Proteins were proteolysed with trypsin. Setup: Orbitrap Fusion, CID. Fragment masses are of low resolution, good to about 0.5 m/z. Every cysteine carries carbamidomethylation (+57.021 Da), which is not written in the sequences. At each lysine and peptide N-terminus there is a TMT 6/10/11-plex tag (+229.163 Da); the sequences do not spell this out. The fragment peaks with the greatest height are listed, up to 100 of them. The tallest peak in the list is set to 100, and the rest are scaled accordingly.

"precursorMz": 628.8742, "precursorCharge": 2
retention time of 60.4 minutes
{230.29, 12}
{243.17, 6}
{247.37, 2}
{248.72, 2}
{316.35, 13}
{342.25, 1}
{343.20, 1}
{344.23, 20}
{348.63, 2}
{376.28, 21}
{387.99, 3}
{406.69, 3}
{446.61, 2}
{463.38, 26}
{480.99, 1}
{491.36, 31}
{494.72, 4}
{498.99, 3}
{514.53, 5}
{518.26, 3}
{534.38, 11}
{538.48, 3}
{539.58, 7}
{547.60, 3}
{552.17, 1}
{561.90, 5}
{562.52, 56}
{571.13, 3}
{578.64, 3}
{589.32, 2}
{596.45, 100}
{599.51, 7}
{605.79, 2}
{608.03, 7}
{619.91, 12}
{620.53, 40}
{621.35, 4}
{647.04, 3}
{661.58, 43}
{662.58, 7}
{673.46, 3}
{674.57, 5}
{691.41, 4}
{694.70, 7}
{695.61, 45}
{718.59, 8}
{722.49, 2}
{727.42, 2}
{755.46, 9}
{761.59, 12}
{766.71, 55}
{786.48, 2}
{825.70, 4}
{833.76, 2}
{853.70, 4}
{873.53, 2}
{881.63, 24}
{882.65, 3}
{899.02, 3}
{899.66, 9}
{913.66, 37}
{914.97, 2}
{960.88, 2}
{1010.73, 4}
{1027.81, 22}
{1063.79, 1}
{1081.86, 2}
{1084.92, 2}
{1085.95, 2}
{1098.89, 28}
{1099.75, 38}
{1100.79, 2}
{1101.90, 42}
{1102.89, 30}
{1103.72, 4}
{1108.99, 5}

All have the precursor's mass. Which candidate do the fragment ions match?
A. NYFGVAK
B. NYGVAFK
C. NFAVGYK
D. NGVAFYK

The peptide is NFAVGYK (C). Tally of matched b and y ions: 4 for A, 4 for B, 13 for C and 7 for D.

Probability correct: 99%
Marked peaks:
596.45 → y3
562.52 → b3
766.71 → y5
695.61 → y4
661.58 → b4
913.66 → y6
491.36 → b2
463.38 → a2
881.63 → b6
376.28 → y1
344.23 → b1
316.35 → a1
619.91 → p-H2O(2+)
534.38 → a3
718.59 → b5
539.58 → y2
662.58 → b4 iso1
853.70 → a6
882.65 → b6 iso1
578.64 → y3-H2O